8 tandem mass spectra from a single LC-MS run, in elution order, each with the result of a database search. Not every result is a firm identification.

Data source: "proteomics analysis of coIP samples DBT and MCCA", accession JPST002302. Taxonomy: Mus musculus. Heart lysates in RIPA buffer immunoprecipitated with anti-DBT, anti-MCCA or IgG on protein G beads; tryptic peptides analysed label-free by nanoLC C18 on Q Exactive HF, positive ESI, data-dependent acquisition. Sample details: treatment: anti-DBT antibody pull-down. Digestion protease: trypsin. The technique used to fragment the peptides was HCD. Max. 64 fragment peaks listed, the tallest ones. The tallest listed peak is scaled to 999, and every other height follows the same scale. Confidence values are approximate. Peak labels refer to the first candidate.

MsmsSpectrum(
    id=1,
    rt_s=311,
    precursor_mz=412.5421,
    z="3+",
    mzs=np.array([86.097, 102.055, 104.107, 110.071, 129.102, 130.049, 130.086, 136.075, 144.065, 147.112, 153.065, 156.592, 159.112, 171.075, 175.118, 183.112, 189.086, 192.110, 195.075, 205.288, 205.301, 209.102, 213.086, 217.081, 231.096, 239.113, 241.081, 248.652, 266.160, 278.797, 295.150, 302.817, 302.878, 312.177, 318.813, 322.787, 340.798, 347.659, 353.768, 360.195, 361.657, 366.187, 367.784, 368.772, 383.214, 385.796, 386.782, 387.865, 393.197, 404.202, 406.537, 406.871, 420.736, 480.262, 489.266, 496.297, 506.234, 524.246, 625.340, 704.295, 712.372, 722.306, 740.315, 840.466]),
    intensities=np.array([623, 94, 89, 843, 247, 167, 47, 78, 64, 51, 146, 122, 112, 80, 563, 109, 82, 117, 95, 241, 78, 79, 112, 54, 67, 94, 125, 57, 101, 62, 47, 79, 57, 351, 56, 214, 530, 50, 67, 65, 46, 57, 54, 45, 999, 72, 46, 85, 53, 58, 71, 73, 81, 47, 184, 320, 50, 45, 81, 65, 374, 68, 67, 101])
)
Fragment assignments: -
Candidate: not identified

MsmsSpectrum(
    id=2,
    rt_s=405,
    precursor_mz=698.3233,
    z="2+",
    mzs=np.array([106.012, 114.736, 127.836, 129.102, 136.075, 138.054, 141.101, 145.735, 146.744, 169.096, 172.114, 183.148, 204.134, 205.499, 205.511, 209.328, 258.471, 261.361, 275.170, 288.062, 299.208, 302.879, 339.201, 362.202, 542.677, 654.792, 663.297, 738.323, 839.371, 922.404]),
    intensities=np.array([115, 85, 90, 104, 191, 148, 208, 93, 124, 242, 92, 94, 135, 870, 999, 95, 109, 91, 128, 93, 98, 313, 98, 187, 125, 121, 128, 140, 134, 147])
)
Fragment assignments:
204.134 → y2
275.170 → y3
362.202 → y4
738.323 → y8
839.371 → y9
169.096 → b2
129.102 → y1-H2O
922.404 → y10-CH4SO
141.101 → a2
339.201 → internal-PLQ
Candidate: APLQM[Oxidation]TSSSDSAGK, high, 90%
Mods: oxidation on M5 | Calculated monoisotopic mass: 1394.6348 Da | Order taken from the database: A1-P2, L3-M5, S7-D10, G13-K14

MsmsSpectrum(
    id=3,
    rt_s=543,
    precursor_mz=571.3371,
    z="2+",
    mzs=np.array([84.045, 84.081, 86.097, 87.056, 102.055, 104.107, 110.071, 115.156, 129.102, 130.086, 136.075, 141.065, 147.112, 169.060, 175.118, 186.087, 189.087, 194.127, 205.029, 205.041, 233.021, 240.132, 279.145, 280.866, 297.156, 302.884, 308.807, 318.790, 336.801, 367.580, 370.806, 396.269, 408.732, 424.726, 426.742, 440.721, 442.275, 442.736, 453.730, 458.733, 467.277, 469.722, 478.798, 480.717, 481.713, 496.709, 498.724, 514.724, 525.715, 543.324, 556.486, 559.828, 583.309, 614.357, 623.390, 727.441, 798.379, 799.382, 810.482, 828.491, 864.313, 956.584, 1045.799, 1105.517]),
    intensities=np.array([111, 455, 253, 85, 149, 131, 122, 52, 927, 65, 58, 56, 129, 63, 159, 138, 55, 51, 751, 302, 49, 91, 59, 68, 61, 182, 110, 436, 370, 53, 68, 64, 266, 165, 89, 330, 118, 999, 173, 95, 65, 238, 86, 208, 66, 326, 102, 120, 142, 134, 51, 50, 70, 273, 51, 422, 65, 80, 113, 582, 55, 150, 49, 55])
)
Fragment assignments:
175.118 → y1
442.275 → y4
543.324 → y5
614.357 → y6
727.441 → y7
828.491 → y8
956.584 → y9
478.798 → y9^2
186.087 → b2
810.482 → y8-H2O
169.060 → b2-NH3
297.156 → b3-NH3
84.045 → immonium Q-NH3
84.081 → immonium K-NH3
86.097 → immonium L/I
Candidate: GQKTLATPAVR, very high, 99%
Mods: none | Calculated monoisotopic mass: 1140.6615 Da | Order taken from the database: G1-Q2, P8-V10

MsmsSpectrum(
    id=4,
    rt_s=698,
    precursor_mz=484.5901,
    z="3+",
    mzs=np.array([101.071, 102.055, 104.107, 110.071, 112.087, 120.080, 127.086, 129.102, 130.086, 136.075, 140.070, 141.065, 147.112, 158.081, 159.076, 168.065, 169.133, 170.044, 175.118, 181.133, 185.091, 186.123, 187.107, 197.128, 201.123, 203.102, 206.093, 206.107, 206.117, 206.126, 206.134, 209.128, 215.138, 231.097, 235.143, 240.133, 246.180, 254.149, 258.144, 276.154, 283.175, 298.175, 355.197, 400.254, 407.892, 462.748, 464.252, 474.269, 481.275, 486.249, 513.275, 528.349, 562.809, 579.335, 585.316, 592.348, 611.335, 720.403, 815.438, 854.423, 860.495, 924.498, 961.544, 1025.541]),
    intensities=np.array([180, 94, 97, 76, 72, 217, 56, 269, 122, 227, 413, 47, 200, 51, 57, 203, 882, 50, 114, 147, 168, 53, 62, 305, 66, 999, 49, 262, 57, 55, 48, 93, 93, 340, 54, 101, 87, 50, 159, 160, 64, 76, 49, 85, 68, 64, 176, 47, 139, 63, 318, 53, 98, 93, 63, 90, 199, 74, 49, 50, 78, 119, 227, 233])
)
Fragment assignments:
147.112 → y1
246.180 → y2
464.252 → y4
592.348 → y5
720.403 → y6
924.498 → y8
462.748 → y8^2
1025.541 → y9
513.275 → y9^2
562.809 → y10^2
611.335 → y11^2
407.892 → y11^3
231.097 → b2
129.102 → y1-H2O
130.086 → y1-NH3
400.254 → y4-CH4SO
528.349 → y5-CH4SO
860.495 → y8-CH4SO
961.544 → y9-CH4SO
481.275 → y9-CH4SO^2
579.335 → y11-CH4SO^2
486.249 → b9-NH3^2
203.102 → a2
240.133 → internal-VTG-H2O
258.144 → internal-VTG
298.175 → internal-PVT
355.197 → internal-PVTG
101.071 → immonium Q
102.055 → immonium E
120.080 → immonium F
Candidate: TEPVTGFQKAM[Oxidation]VK, very high, 99%
Mods: oxidation on M11 | Calculated monoisotopic mass: 1450.7490 Da | Order taken from the database: T1-E2, G6-F7, A10-M11

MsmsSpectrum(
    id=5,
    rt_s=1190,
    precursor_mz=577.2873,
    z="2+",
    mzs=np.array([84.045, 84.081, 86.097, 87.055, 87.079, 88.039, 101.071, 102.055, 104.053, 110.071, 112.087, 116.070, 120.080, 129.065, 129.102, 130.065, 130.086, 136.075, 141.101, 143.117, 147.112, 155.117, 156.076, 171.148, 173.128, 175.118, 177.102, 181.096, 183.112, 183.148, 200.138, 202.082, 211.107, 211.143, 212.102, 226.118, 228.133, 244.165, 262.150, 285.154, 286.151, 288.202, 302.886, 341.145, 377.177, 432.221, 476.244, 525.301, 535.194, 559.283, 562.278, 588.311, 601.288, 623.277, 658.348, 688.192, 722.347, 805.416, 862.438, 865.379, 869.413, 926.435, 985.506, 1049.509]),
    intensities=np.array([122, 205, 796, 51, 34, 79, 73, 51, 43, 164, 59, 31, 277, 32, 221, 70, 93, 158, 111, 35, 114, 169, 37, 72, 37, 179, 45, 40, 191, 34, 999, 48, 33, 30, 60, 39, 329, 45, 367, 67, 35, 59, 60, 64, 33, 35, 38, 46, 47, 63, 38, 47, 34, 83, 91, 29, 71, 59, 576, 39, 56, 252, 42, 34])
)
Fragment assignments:
175.118 → y1
262.150 → y2
377.177 → y3
476.244 → y4
623.277 → y5
722.347 → y6
869.413 → y7
926.435 → y8
228.133 → b2
285.154 → b3
432.221 → b4
559.283 → y5-CH4SO
658.348 → y6-CH4SO
805.416 → y7-CH4SO
862.438 → y8-CH4SO
211.107 → b2-NH3
87.055 → a1
200.138 → a2
86.097 → immonium L/I
88.039 → immonium D
104.053 → immonium M
112.087 → immonium R-NH3
120.080 → immonium F
Candidate: NIGFVM[Oxidation]VDSR, very high, 99%
Mods: oxidation on M6 | Calculated monoisotopic mass: 1152.5597 Da | Order taken from the database: N1-I2

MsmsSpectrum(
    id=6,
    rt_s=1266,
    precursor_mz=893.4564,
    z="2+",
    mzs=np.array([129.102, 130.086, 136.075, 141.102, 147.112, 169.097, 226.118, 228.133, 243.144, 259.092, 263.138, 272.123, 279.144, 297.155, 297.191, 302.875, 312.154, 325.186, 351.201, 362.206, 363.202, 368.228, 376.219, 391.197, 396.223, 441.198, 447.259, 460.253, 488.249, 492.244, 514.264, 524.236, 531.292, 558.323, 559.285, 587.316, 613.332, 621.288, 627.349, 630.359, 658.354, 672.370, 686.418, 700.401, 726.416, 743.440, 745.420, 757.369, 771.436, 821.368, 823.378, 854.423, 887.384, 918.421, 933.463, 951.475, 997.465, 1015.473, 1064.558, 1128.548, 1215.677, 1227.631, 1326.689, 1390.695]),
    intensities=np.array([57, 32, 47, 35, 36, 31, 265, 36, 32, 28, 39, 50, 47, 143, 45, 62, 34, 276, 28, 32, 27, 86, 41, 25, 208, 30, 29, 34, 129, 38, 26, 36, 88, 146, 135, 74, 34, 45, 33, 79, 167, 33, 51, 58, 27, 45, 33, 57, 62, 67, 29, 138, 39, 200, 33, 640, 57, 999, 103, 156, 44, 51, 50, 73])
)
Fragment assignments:
147.112 → y1
524.236 → y4
821.368 → y7
918.421 → y8
1015.473 → y9
1128.548 → y10
1227.631 → y11
1390.695 → y12
169.097 → b2
297.155 → b3
396.223 → b4
559.285 → b5
658.354 → b6
771.436 → b7
129.102 → y1-H2O
130.086 → y1-NH3
757.369 → y7-CH4SO
854.423 → y8-CH4SO
951.475 → y9-CH4SO
997.465 → y9-H2O
1064.558 → y10-CH4SO
1326.689 → y12-CH4SO
279.144 → b3-H2O
141.102 → a2
368.228 → a4
531.292 → a5
630.359 → a6
743.440 → a7
226.118 → internal-PQ
228.133 → internal-QV
259.092 → internal-EE
263.138 → internal-VY
325.186 → internal-PQV
362.206 → internal-VYV
363.202 → internal-PPPA
376.219 → internal-YVL
391.197 → internal-QVY
488.249 → internal-PQVY
492.244 → internal-PPPAE
587.316 → internal-PQVYV
621.288 → internal-PPPAEE
700.401 → internal-PQVYVL
136.075 → immonium Y
Candidate: APQVYVLPPPAEEM[Oxidation]TK, very high, 99%
Mods: oxidation on M14 | Calculated monoisotopic mass: 1784.9019 Da | Order taken from the database: A1-P2, P10-E12, E13-T15

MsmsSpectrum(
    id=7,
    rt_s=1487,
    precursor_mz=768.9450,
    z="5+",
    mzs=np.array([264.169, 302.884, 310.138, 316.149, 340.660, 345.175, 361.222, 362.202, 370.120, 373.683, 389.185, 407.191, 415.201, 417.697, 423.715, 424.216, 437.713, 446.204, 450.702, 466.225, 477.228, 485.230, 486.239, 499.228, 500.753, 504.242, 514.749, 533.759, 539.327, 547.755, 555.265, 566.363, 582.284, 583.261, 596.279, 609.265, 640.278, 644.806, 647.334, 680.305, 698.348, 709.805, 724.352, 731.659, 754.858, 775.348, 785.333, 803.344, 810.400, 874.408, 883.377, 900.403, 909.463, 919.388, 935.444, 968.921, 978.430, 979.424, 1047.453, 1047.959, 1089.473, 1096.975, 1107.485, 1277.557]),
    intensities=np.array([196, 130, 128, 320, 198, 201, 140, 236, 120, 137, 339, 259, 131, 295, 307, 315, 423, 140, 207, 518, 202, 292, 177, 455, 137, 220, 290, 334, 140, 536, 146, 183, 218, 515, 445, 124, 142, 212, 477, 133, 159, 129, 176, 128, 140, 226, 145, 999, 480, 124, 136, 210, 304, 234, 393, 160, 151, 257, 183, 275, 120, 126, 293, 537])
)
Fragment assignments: -
Candidate: none found

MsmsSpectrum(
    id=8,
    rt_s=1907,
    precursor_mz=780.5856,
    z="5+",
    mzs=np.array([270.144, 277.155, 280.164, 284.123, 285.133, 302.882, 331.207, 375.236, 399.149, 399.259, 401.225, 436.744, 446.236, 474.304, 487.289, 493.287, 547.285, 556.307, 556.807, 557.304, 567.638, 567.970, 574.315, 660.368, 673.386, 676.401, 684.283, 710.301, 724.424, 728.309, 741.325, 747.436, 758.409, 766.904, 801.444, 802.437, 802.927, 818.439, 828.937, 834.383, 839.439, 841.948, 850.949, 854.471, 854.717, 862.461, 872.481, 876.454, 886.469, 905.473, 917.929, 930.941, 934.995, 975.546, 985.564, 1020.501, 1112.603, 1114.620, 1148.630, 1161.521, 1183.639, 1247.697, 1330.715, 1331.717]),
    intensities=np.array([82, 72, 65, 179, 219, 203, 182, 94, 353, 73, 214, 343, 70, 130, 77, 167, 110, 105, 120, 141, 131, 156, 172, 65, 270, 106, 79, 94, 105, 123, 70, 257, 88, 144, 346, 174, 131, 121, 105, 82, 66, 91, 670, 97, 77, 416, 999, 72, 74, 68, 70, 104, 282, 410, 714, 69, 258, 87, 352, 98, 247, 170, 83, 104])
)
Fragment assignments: -
Candidate: no reliable match